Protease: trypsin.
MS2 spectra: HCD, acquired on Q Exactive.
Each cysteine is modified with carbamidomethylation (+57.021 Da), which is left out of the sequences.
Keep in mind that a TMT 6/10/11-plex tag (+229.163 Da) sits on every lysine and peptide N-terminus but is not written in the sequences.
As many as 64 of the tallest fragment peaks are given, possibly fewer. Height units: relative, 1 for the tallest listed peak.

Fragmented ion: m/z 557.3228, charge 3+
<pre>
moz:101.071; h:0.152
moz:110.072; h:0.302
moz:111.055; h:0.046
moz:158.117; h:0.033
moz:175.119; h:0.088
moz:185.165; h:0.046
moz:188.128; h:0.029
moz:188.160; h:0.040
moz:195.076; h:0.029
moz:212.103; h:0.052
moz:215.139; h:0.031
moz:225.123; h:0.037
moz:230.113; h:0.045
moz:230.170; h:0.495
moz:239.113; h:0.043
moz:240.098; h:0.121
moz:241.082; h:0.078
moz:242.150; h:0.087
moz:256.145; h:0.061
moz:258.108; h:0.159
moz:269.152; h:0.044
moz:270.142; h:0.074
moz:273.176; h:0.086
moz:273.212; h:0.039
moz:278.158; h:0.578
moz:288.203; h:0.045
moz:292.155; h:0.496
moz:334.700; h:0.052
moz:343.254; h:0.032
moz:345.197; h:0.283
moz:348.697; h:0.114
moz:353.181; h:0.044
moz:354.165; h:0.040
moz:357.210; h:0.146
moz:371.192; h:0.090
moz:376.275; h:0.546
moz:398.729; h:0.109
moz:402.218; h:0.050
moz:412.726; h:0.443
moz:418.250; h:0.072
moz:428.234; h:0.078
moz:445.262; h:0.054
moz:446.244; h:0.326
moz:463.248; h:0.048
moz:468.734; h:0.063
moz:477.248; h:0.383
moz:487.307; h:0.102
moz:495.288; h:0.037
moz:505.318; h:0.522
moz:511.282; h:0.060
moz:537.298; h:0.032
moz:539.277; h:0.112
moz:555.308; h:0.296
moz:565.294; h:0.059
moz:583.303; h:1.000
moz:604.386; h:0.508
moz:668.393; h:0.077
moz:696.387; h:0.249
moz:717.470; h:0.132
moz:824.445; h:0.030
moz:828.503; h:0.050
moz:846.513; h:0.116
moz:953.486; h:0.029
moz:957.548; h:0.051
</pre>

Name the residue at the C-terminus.
Residue: lysine (K).

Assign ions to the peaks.
m/z 376.275: y1 +K
m/z 505.318: y2 +E
m/z 604.386: y3 +V
m/z 717.470: y4 +I
m/z 846.513: y5 +E
m/z 345.197: b1 +D
m/z 446.244: b2 +T
m/z 583.303: b3 +H
m/z 292.155: b3 2+
m/z 696.387: b4 +I
m/z 348.697: b4 2+
m/z 824.445: b5 +Q
m/z 412.726: b5 2+
m/z 953.486: b6 +E
m/z 477.248: b6 2+
m/z 487.307: y2-H2O
m/z 828.503: y5-H2O
m/z 957.548: y6-NH3
m/z 428.234: b2-H2O
m/z 565.294: b3-H2O
m/z 468.734: b6-NH3 2+
m/z 418.250: a2
m/z 555.308: a3
m/z 668.393: a4
m/z 230.113: internal QE-CO
m/z 239.113: internal TH
m/z 240.098: internal QE-H2O
m/z 242.150: internal IQ
m/z 258.108: internal QE
m/z 353.181: internal IQE-H2O
m/z 371.192: internal IQE
m/z 101.071: Q immonium
m/z 110.072: H immonium
m/z 230.170: whole tag

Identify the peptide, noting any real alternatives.
DTHIQEIVEK
Confidence: 99%

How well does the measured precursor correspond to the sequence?
Theoretical m/z 557.3224; mass error +0.8 ppm.

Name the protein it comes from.
Nicotinamide/nicotinic acid mononucleotide adenylyltransferase 3 (Nmnat3, Q99JR6), residues 149 to 158.

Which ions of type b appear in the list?
b1, b2, b3, b4, b5 and b6.